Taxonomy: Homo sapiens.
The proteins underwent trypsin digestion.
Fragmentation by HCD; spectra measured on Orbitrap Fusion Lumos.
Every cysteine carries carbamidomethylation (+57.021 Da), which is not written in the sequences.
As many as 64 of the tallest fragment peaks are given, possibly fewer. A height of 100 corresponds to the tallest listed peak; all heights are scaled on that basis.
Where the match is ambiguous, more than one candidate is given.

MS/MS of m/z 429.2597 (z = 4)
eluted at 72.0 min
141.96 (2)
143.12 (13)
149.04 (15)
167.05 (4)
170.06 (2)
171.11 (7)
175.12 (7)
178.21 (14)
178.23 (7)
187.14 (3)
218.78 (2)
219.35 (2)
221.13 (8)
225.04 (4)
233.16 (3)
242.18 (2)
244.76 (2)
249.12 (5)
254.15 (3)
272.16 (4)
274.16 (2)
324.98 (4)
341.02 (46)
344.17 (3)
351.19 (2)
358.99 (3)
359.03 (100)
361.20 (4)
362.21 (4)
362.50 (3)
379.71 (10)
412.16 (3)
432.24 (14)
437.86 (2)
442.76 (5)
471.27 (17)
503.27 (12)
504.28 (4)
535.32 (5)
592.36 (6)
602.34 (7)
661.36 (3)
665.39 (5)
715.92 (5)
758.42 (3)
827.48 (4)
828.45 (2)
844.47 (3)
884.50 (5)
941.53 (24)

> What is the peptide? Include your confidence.
LGLTFLKPK[GG]VAAWR
Probability correct: 0.98

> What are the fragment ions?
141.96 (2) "unassigned"
143.12 (13) "a2"
149.04 (15) "unassigned"
167.05 (4) "unassigned"
170.06 (2) "unassigned"
171.11 (7) "b2"
175.12 (7) "y1"
178.21 (14) "unassigned"
178.23 (7) "unassigned"
187.14 (3) "unassigned"
218.78 (2) "unassigned"
219.35 (2) "unassigned"
221.13 (8) "unassigned"
225.04 (4) "unassigned"
233.16 (3) "unassigned"
242.18 (2) "unassigned"
244.76 (2) "unassigned"
249.12 (5) "unassigned"
254.15 (3) "internal GLT-H2O"
272.16 (4) "internal GLT"
274.16 (2) "unassigned"
324.98 (4) "unassigned"
341.02 (46) "unassigned"
344.17 (3) "y2-NH3"
351.19 (2) "unassigned"
358.99 (3) "unassigned"
359.03 (100) "unassigned"
361.20 (4) "y2"
362.21 (4) "internal LTF"
362.50 (3) "unassigned"
379.71 (10) "unassigned"
412.16 (3) "unassigned"
432.24 (14) "y3"
437.86 (2) "unassigned"
442.76 (5) "unassigned"
471.27 (17) "y7²⁺"
503.27 (12) "y4"
504.28 (4) "unassigned"
535.32 (5) "y8²⁺"
592.36 (6) "unassigned"
602.34 (7) "y5"
661.36 (3) "unassigned"
665.39 (5) "y10²⁺"
715.92 (5) "y11²⁺"
758.42 (3) "unassigned"
827.48 (4) "unassigned"
828.45 (2) "unassigned"
844.47 (3) "unassigned"
884.50 (5) "unassigned"
941.53 (24) "y7"

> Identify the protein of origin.
Tubulin-specific chaperone D (TBCD, Q9BTW9), residues 304 to 317.

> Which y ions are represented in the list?
y1, y2, y3, y4, y5, y7, y8, y10 and y11.